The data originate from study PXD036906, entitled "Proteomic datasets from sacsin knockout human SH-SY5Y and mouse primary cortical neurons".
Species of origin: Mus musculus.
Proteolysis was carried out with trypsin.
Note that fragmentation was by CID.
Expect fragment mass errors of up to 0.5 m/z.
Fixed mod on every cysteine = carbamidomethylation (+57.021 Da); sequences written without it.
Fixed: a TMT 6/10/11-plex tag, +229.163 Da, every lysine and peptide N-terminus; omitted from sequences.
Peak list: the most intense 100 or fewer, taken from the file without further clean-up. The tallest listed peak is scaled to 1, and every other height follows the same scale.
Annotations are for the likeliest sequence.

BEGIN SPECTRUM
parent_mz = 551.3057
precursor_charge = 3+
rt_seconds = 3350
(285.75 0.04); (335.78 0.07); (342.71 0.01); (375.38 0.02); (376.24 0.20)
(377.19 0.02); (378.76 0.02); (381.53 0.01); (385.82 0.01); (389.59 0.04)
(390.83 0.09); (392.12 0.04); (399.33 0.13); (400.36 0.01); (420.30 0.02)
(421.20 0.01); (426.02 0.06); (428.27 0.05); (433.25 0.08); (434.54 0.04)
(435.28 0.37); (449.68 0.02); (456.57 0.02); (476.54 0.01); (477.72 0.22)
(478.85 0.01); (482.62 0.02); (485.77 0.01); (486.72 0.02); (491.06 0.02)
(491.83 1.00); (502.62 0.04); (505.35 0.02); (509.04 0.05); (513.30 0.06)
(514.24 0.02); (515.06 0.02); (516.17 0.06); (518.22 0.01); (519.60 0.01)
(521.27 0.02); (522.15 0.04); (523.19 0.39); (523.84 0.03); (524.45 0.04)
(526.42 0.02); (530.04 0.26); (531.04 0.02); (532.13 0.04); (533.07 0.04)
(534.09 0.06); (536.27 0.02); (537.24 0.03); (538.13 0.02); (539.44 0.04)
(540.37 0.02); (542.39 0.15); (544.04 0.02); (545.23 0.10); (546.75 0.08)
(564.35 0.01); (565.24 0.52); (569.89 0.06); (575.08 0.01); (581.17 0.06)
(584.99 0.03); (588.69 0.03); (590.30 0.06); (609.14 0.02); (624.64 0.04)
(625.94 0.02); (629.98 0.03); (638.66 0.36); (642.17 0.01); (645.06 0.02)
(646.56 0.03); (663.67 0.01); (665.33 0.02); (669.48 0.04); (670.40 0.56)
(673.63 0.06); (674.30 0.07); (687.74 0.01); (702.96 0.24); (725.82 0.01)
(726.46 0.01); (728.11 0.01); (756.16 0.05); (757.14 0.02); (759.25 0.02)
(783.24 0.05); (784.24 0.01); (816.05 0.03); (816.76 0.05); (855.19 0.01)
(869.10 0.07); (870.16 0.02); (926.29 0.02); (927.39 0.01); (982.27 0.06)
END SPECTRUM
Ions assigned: 376.24 -> y1 +K | 523.19 -> y2 +F | 670.40 -> y3 +F | 783.24 -> y4 +I | 536.27 -> y7^2 +GCA | 581.17 -> b3 +HVD | 399.33 -> b5^2 +GC | 435.28 -> b6^2 +A | 982.27 -> b7 +I | 491.83 -> b7^2 | 565.24 -> b8^2 +F | 638.66 -> b9^2 +F | 390.83 -> b5-H2O^2 | 545.23 -> precursor-H2O^3 | 377.19 -> y1+i | 784.24 -> y4+i
Putative peptide: HVDGCAIFFK (confidence 0.99)
Matched intensity: 55%
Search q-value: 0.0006
Neutral mass: 1650.895 Da
Residues whose order the peaks leave open: H1-D3, G4-C5